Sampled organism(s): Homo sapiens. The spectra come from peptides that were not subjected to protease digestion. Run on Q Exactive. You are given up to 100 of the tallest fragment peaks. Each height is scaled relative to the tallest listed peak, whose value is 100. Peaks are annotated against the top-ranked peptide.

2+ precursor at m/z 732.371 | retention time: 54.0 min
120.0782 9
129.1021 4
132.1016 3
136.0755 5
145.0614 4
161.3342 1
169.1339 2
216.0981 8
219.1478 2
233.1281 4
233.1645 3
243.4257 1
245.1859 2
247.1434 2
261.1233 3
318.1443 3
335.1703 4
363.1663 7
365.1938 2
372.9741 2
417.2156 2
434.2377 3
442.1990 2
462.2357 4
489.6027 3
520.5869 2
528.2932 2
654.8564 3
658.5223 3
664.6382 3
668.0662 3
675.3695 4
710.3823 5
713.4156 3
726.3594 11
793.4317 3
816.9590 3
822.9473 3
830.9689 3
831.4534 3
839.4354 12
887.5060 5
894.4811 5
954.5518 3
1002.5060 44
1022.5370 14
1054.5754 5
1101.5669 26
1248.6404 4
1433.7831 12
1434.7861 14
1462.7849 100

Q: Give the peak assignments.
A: [(442.1990, "y3 +PYY"), (726.3594, "y5 +RQ"), (839.4354, "y6 +L"), (1002.5060, "y7 +Y"), (1101.5669, "y8 +V"), (1248.6404, "y9 +F"), (145.0614, "b2 +SG"), (216.0981, "b3 +A"), (363.1663, "b4 +F"), (462.2357, "b5 +V"), (894.4811, "b8 +YLR"), (1022.5370, "b9 +Q"), (335.1703, "a4"), (434.2377, "a5"), (219.1478, "int(FV-CO)"), (233.1281, "int(PY-CO)"), (247.1434, "int(FV)"), (261.1233, "int(PY)"), (120.0782, "Imm-F"), (136.0755, "Imm-Y")]

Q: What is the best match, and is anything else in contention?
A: SGAFVYLRQPYY
Confidence in the match: 99%
Could also be: none found